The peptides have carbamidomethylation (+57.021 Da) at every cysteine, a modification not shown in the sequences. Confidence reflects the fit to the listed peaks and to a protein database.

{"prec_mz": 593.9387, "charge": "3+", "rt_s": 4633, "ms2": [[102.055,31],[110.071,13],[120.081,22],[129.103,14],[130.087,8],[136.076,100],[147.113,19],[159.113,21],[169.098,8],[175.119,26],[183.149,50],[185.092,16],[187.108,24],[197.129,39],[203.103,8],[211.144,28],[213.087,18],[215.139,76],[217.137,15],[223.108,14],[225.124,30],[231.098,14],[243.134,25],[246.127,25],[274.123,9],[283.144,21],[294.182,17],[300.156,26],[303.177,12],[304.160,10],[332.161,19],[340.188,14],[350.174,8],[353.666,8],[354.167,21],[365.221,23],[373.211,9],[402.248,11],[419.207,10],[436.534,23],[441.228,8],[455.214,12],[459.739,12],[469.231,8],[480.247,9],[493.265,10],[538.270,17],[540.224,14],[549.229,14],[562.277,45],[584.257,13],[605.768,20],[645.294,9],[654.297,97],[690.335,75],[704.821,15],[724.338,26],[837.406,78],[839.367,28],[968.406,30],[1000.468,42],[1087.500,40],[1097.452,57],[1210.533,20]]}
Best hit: ELETPLEEDEGPHER, 99%
Formula: C74H114N20O31 | Calculated mass: 1778.7959 Da | Mass error: -0.9 ppm | Bonds covered: 11 of 14 | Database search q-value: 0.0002 | Neutral mass: 1778.794 Da
Assignments:
175.119 → y(1)
304.160 → y(2)
538.270 → y(4)
724.338 → y(6)
839.367 → y(7)
968.406 → y(8)
1097.452 → y(9)
549.229 → y(9)^2
1210.533 → y(10)
605.768 → y(10)^2
654.297 → y(11)^2
704.821 → y(12)^2
243.134 → b(2)
353.666 → y(6)-18^2
540.224 → y(9)-18^2
645.294 → y(11)-18^2
225.124 → b(2)-18
354.167 → b(3)-18
455.214 → b(4)-18
102.055 → a(1)
215.139 → a(2)
340.188 → internal PLE
469.231 → internal PLEE
584.257 → internal PLEED
110.071 → Imm-H
Likely interfering peptide: VSYFQCVQR, 2+, precursor 593.79. Ions: b(2) 187.108, y(2) 303.177, b(3) 350.174, y(3) 402.248, y(4) 562.277, y(5) 690.335, y(6) 837.406, y(7) 1000.468, y(8) 1087.500

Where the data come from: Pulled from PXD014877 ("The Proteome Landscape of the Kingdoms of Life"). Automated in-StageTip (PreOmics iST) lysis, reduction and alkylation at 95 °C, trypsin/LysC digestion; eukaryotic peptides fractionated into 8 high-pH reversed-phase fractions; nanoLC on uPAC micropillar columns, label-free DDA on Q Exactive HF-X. Conditions of this sample: organism: Gallus gallus; fraction: high-pH fraction 7. Peptides were generated by digestion with trypsin. Fragmentation = HCD.